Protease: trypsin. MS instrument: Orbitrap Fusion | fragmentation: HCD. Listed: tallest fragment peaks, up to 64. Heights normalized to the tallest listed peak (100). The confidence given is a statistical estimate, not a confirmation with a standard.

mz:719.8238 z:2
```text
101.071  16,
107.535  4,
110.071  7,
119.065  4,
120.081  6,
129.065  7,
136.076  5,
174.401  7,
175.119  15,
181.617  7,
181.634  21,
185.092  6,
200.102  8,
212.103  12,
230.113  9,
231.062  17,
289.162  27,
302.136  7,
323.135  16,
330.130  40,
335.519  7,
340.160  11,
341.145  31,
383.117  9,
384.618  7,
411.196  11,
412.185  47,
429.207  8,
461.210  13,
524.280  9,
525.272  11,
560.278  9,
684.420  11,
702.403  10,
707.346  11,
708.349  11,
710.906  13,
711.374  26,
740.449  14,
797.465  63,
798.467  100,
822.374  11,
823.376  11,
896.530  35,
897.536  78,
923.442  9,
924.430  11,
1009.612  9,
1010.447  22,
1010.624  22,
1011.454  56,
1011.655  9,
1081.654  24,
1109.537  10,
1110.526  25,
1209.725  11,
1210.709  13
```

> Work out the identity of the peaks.
y1+ (175.119); y2+ (289.162); y4+ (461.210); y5+ (560.278); y6+ (707.346); y7+ (822.374); y9+ (1010.447); b2+ (231.062); b3+ (330.130); a3+ (302.136); immonium F (120.081); y7+ iso1 (823.376)

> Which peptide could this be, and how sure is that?
- DDVVSTDFVGDNR, probability 0.99